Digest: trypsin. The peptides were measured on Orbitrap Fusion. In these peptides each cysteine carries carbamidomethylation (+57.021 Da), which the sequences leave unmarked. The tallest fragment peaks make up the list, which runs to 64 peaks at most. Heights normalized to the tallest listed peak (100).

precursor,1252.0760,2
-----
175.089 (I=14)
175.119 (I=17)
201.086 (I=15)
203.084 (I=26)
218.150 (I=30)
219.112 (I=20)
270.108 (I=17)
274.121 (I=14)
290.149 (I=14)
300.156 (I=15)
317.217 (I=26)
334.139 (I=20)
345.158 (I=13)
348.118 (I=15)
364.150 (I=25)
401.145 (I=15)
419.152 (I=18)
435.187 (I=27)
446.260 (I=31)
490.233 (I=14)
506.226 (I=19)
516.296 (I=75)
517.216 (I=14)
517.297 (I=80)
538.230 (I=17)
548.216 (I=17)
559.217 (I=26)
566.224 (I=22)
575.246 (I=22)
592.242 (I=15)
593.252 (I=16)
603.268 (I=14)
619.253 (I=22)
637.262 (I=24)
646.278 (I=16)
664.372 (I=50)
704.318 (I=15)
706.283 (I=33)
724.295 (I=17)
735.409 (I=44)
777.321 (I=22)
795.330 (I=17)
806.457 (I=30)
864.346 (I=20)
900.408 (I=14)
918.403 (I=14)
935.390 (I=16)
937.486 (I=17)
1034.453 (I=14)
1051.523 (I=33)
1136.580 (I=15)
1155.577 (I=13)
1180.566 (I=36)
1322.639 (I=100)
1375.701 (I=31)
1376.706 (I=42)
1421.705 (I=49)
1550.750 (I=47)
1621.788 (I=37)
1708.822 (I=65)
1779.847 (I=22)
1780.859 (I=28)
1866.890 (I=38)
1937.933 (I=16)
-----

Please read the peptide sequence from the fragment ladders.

With a charge of 2+, the precursor at m/z 1252.0760 amounts to 2502.137 Da as a neutral molecule.

y series | from C-terminus | start H2O + H+ (19.018):
y2 218.150: +199.132 = a gap that may be A + K (this step gives no order)
y3 317.217: +99.067 = V
y4 446.260: +129.043 = E
y5 517.297: +71.037 = A
y6 664.372: +147.075 = F
y7 735.409: +71.037 = A
y9 937.486: +202.077 = a gap that may be A + M, or D + S, or T + T (this step gives no order)
y10 1051.523: +114.037 = N
y11 1180.566: +129.043 = E
y13 1322.639: +142.073 = perhaps A + A
y14 1421.705: +99.066 = V
y15 1550.750: +129.045 = E
y16 1621.788: +71.038 = A
y17 1708.822: +87.034 = S
y18 1779.847: +71.025 = A
y19 1866.890: +87.043 = S
y20 1937.933: +71.043 = A
Final y -> MH+: 565.21 = a gap that this step does not resolve

b series, N-terminal end first, starting from the mass of a proton (1.007):
b2 203.084: +202.077 = a gap that may be A + M, or D + S, or T + T (this step gives no order)
b(n) 566.224: +363.140 = a gap that this step does not resolve
b(n) 637.262: +71.038 = A
b(n) 724.295: +87.033 = S
b(n) 795.330: +71.035 = A

These singly charged ions give only part of the sequence: [gap 202.077][gap 363.140]ASASAEV[gap 142.073]EN[gap 202.077]AFAEV[gap 199.132].

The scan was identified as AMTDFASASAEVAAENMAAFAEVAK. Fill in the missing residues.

AM weighs 202.078, for the gap of 202.077.
TDF weighs 363.143, for the gap of 363.140.
AA weighs 142.074, for the gap of 142.073.
MA weighs 202.078, for the gap of 202.077.
AK weighs 199.132, for the gap of 199.132.
The whole peptide comes to 2502.141 Da, against 2502.137 measured.

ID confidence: 0.99
What each peak is: 218.150 [y2], 317.217 [y3], 446.260 [y4], 517.297 [y5], 664.372 [y6], 735.409 [y7], 937.486 [y9], 1051.523 [y10], 1180.566 [y11], 1322.639 [y13], 1421.705 [y14], 1550.750 [y15], 1621.788 [y16], 1708.822 [y17], 1779.847 [y18], 1866.890 [y19], 1937.933 [y20], 203.084 [b2], 566.224 [b5], 637.262 [b6], 724.295 [b7], 795.330 [b8], 401.145 [b4-H2O], 548.216 [b5-H2O], 619.253 [b6-H2O], 706.283 [b7-H2O], 777.321 [b8-H2O], 864.346 [b9-H2O], 935.390 [b10-H2O], 175.089 [a2], 538.230 [a5], 201.086 [internal AE], 219.112 [internal FA], 274.121 [internal MAA], 290.149 [internal AAF], 300.156 [internal AEV], 334.139 [internal DFA], 364.150 [internal TDF], 435.187 [internal TDFA], 1780.859 [y18 isotope]